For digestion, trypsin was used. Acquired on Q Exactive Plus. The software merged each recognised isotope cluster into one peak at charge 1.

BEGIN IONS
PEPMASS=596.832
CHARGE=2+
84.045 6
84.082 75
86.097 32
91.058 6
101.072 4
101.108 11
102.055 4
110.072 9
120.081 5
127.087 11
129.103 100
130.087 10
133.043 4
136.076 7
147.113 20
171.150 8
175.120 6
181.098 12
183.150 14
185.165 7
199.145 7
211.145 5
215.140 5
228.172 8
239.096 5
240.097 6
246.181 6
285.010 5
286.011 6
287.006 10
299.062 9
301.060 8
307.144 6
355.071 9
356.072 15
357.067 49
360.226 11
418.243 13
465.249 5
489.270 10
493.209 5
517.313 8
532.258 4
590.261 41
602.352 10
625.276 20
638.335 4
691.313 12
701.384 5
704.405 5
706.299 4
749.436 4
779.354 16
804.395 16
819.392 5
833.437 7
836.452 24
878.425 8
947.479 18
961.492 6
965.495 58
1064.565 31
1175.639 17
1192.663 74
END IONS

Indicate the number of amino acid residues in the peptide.
A total of 10 residues.

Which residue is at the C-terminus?
Lysine, K.

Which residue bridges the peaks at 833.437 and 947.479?
Delta = 114.042; match: asparagine (N) (residue mass 114.043).

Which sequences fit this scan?
KVESFIENVK 99%

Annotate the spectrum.
84.045 immonium E-H2O | 84.082 immonium K-NH3 | 86.097 immonium L/I | 101.108 a1 | 102.055 immonium E | 120.081 immonium F | 129.103 y1-H2O | 130.087 y1-NH3 | 147.113 y1 | 211.145 b2-NH3 | 228.172 b2 | 246.181 y2 | 360.226 y3 | 489.270 y4 | 602.352 y5 | 704.405 b6 | 833.437 b7 | 836.452 y7 | 947.479 b8 | 965.495 y8 | 1064.565 y9 | 1192.663 parent

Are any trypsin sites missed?
missed=1; after K1.

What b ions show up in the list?
b2, b6, b7 and b8.

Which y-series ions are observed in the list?
y1, y2, y3, y4, y5, y7, y8 and y9.

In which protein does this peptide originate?
Uncharacterized protein (HWQ14_14500, A0A7H8UG22), residues 67 to 76.